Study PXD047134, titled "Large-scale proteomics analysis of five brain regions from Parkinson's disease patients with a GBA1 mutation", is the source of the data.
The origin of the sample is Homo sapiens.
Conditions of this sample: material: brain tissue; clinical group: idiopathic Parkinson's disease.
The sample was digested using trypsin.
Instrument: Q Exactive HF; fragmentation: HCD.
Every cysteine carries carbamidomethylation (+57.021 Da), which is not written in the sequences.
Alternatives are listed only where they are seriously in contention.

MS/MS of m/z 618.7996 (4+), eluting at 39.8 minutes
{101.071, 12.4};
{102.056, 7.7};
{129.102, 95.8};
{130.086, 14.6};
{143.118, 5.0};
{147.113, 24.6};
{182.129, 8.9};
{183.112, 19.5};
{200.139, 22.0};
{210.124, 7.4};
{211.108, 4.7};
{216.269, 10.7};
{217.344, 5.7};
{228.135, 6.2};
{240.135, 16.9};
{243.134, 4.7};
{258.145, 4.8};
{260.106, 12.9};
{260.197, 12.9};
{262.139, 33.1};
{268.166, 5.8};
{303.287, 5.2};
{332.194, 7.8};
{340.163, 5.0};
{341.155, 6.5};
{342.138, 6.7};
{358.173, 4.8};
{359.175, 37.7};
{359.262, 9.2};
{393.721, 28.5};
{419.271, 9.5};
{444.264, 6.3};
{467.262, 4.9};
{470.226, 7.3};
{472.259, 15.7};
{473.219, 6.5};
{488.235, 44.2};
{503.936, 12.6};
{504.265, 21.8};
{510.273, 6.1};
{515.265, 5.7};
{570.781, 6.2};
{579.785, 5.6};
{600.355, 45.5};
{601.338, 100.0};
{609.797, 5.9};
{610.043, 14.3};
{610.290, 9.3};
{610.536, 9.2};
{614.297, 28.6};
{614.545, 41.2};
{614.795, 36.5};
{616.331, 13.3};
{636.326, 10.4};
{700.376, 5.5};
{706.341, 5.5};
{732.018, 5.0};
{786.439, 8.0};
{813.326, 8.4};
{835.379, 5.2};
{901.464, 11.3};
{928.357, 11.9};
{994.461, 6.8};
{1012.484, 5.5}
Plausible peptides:
  QVEKN(deam)DDDQKIEQDGIKPEDK (95%)
Modifications: deamidation on N5
Elemental formula: C102H166N28O43
Calculated mass: 2471.1664 Da
Explained intensity: 53%
Bonds covered: 13 of 20
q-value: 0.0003
Protein match: Neuromodulin (GAP43, P17677)
Location: 10-30
Protein's organism: Homo sapiens
Neutral mass: 2471.169 Da
Order taken from the database: Q1-V2, E3-K4, N5-D6, D7-Q9, G15-I16, P18-E19
Explained peaks:
y1-H2O 129.102
y4 488.235
precursor-NH3 4+ 614.545
precursor-NH3 4+ isotope 614.795
y2 262.139
precursor-H2O 4+ 614.297
y7 2+ 393.721
y1 147.113
a2 200.139
y1-NH3 130.086
y5 616.331
a1 101.071
b8-NH3 928.357
y8 901.464
y11 2+ 636.326
b7-NH3 813.326
y7 786.439
Imm-E 102.056
b2-H2O 210.124
y4-H2O 470.226
y17 2+ 994.461
y10-H2O 2+ 570.781
b2 228.135
y9 2+ 515.265
y10 2+ 579.785
y12 2+ 700.376
y9-NH3 1012.484
y12 3+ 467.262
b6 2+ 358.173
b2-NH3 211.108